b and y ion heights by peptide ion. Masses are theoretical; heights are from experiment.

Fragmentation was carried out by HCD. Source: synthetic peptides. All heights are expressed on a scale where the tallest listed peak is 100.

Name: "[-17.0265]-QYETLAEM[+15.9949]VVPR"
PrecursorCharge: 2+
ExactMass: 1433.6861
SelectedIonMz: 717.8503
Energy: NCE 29
ms2:
  175.119: 7  # y1+
  272.172: 100  # y2+
  275.103: 12  # b2+
  371.240: 25  # y3+
  404.145: 17  # b3+
  409.215: 2  # y7++
  465.758: 3  # y8++
  470.309: 8  # y4+
  505.193: 34  # b4+
  516.281: 2  # y9++
  617.344: 17  # y5+
  618.277: 15  # b5+
  689.314: 14  # b6+
  746.387: 34  # y6+
  817.424: 79  # y7+
  930.508: 20  # y8+
  965.392: 8  # b8+
  1031.555: 7  # y9+
  1064.460: 3  # b9+

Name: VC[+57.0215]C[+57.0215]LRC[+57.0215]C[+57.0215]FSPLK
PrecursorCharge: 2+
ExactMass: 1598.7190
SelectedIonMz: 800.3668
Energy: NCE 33
ms2:
  147.113: 49  # y1+
  260.106: 20  # b2+
  260.197: 14  # y2+
  357.250: 85  # y3+
  420.137: 10  # b3+
  444.282: 25  # y4+
  505.195: 6  # b7++
  533.221: 5  # b4+
  578.730: 5  # b8++
  591.350: 5  # y5+
  622.246: 11  # b9++
  670.772: 14  # b10++
  689.322: 9  # b5+
  750.833: 24  # y11++
  849.353: 4  # b6+
  911.411: 8  # y7+
  1009.383: 11  # b7+
  1067.512: 3  # y8+
  1156.452: 23  # b8+
  1180.597: 3  # y9+
  1243.484: 100  # b9+
  1340.627: 12  # y10+
  1453.621: 25  # b11+

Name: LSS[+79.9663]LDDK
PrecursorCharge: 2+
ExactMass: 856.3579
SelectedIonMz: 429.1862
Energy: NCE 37
ms2:
  147.113: 73  # y1+
  201.123: 11  # b2+
  262.140: 100  # y2+
  377.167: 48  # y3+
  490.251: 13  # y4+

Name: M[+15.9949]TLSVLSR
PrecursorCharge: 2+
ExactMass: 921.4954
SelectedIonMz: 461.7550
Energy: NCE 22
ms2:
  175.119: 4  # y1+
  249.090: 56  # b2+
  262.151: 14  # y2+
  337.713: 2  # y6++
  362.174: 26  # b3+
  375.235: 31  # y3+
  449.206: 6  # b4+
  474.303: 24  # y4+
  548.275: 2  # b5+
  561.336: 100  # y5+
  674.420: 65  # y6+
  775.467: 13  # y7+

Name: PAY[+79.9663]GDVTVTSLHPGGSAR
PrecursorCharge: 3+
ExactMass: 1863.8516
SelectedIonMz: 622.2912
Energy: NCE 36
ms2:
  169.097: 8  # b2+
  175.119: 8  # y1+
  272.646: 6  # y6++
  341.175: 4  # y7++
  390.210: 2  # y4+
  412.127: 11  # b3+
  447.231: 9  # y5+
  469.148: 5  # b4+
  491.757: 3  # y10++
  541.291: 1  # y11++
  544.284: 100  # y6+
  584.175: 17  # b5+
  591.815: 2  # y12++
  641.349: 1  # y13++
  681.343: 18  # y7+
  683.244: 10  # b6+
  727.373: 1  # y15++
  784.291: 10  # b7+
  794.427: 5  # y8+
  881.459: 9  # y9+
  883.360: 2  # b8+
  982.506: 14  # y10+
  1081.575: 4  # y11+
  1182.623: 4  # y12+

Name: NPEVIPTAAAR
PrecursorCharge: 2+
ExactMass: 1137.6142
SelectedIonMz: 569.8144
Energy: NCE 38
ms2:
  175.119: 10  # y1+
  212.103: 23  # b2+
  246.156: 1  # y2+
  293.669: 6  # y6++
  317.193: 1  # y3+
  341.146: 21  # b3+
  388.230: 3  # y4+
  440.214: 8  # b4+
  489.278: 5  # y5+
  586.331: 100  # y6+
  699.415: 35  # y7+
  798.483: 30  # y8+
  927.526: 12  # y9+

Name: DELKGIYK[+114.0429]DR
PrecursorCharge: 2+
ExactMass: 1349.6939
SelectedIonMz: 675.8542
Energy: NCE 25
ms2:
  175.119: 6  # y1+
  245.077: 23  # b2+
  290.146: 2  # y2+
  358.161: 12  # b3+
  486.256: 4  # b4+
  497.277: 35  # y7++
  532.284: 6  # y3+
  543.277: 7  # b5+
  553.819: 48  # y8++
  618.341: 20  # y9++
  656.361: 12  # b6+
  695.347: 29  # y4+
  808.431: 10  # y5+
  819.425: 3  # b7+
  865.453: 100  # y6+
  993.548: 21  # y7+
  1061.563: 2  # b8+
  1106.632: 4  # y8+
  1176.589: 5  # b9+